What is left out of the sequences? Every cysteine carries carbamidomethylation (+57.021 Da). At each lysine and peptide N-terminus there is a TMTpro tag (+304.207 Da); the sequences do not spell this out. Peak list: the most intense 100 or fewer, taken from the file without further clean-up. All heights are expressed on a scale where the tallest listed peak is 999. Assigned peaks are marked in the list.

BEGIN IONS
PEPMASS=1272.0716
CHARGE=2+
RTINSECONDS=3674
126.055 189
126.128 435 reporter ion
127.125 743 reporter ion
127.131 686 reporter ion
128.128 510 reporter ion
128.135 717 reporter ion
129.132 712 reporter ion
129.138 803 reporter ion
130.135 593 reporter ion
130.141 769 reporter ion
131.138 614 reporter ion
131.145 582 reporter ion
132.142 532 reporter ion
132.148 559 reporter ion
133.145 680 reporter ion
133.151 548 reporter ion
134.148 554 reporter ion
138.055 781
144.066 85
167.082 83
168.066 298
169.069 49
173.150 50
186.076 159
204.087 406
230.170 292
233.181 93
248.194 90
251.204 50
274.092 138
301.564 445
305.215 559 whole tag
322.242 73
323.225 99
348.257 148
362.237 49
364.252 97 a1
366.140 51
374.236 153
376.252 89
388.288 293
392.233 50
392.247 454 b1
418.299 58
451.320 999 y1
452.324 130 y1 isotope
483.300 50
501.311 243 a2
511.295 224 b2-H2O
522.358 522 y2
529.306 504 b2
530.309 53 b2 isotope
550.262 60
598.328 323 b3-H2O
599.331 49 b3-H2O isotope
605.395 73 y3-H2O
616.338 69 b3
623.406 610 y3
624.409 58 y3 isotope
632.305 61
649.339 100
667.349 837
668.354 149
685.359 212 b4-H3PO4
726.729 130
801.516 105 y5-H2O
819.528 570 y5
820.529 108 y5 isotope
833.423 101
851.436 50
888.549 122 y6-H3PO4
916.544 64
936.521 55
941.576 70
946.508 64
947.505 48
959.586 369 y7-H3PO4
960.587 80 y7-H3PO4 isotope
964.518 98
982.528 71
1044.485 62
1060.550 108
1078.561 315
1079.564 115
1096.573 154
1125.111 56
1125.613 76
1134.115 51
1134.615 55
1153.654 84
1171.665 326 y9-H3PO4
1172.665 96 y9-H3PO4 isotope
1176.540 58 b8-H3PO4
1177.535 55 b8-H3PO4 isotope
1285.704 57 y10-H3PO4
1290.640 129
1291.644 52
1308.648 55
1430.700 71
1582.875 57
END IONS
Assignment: SHSS(ph)PS(ph)LNPDAS(ph)PVTAK [highly likely, 95%]
Mass error: -4.6 ppm
Bonds covered: 7 of 16
Organism: Mus musculus
Precursor neutral mass: 2542.129 Da
Residues the ladder does not order: S4-S12, P13-V14

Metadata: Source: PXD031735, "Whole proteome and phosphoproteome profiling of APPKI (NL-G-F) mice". Source organism: Mus musculus. Recorded for this sample: material: brain. The protein sample was treated with trypsin for digestion. Precursors were fragmented using HCD; instrument: Q Exactive HF.